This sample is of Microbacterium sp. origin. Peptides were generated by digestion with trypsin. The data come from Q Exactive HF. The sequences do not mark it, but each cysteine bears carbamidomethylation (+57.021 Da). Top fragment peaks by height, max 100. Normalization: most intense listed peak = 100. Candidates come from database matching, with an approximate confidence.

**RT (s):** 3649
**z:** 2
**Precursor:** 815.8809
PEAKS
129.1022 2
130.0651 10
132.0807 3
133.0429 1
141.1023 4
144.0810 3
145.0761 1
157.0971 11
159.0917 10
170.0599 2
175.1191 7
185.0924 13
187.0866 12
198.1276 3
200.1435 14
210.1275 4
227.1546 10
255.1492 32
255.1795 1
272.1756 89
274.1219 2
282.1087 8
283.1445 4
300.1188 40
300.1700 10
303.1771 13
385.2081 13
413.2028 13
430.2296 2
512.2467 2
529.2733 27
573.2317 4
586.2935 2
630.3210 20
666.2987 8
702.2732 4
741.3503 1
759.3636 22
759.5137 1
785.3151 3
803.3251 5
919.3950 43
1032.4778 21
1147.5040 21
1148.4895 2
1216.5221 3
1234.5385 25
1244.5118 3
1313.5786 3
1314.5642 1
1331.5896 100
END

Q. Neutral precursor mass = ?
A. Subtract 1.00728 from the m/z and multiply the result by 2: 1629.747 Da.

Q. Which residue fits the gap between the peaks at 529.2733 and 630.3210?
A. The distance between the peaks is 101.0477, which fits the residue mass of threonine (T), 101.0477.

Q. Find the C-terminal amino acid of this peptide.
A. It is arginine (R).

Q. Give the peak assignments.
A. immonium C(cam) at 133.0429, internal PS-CO at 157.0971, immonium W at 159.0917, y1 at 175.1191, internal PS at 185.0924, a2 at 272.1756, internal LC at 274.1219, internal PSD-H2O at 282.1087, internal PSD at 300.1188, b2 at 300.1700, y3 at 303.1771, internal IPSD at 413.2028, y5-NH3 at 512.2467, y5 at 529.2733, internal PSDLC at 573.2317, y6 at 630.3210, y12^2+ at 666.2987, internal PSDLCE at 702.2732, y7-H2O at 741.3503, y7 at 759.3636, y8 at 919.3950, y9 at 1032.4778, y10 at 1147.5040, y11-H2O at 1216.5221, y11 at 1234.5385, y12-H2O at 1313.5786, y12-NH3 at 1314.5642, y12 at 1331.5896

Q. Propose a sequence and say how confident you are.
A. WIPSDLCETPEGAR (0.99)

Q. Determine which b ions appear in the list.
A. b2.

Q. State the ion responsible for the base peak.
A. Peak m/z 1331.5896 -> y12: the last 12 residues (PSDLCETPEGAR), charge 1+.

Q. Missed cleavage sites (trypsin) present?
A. None present.